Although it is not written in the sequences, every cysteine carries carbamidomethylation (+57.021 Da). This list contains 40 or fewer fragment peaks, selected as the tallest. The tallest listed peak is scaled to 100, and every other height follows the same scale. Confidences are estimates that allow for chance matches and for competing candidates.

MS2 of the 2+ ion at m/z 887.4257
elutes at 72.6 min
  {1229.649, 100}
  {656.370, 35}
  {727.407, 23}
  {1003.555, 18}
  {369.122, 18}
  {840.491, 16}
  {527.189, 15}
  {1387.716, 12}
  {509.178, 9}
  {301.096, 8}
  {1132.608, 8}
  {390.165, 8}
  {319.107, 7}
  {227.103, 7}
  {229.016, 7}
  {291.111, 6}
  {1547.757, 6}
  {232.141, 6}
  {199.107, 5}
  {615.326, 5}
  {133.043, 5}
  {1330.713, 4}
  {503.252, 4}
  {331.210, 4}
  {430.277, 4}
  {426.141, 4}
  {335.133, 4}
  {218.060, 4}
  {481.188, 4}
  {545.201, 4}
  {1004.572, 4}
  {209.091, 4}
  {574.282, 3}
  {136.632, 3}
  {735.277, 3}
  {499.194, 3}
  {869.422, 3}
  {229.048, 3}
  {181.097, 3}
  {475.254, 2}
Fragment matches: 232.141 [y2 +GR]; 331.210 [y3 +V]; 430.277 [y4 +V]; 656.370 [y6 +PE]; 727.407 [y7 +A]; 840.491 [y8 +L]; 1003.555 [y9 +Y]; 1132.608 [y10 +E]; 1229.649 [y11 +P]; 615.326 [y11++]; 1330.713 [y12 +T]; 1387.716 [y13 +G]; 1547.757 [y14 +C]; 227.103 [b2 +EP]; 545.201 [b5 +CGT]; 209.091 [b2-H2O]; 369.122 [b3-H2O]; 426.141 [b4-H2O]; 527.189 [b5-H2O]; 199.107 [a2]; 218.060 [internal CG]; 301.096 [internal CGT-H2O]; 319.107 [internal CGT]; 390.165 [internal PEY]; 503.252 [internal PEYL]; 574.282 [internal PEYLA]; 133.043 [imm. C(cam)]
Best match: EPCGTPEYLAPEVVGR
Match confidence: firm
Elemental formula: C77H120N20O26S
Error: -2.0 ppm
Matched intensity: 86%
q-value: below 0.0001
Protein: CaM kinase-like vesicle-associated protein (CAMKV, Q8NCB2)
Location: 179-194
Measured neutral mass: 1772.837 Da

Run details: The sample was prepared from Homo sapiens. Sample details: material: frontal cortex; clinical group: Alzheimer's disease. Protein cleavage by trypsin. How were the spectra acquired? On Orbitrap Eclipse, using HCD.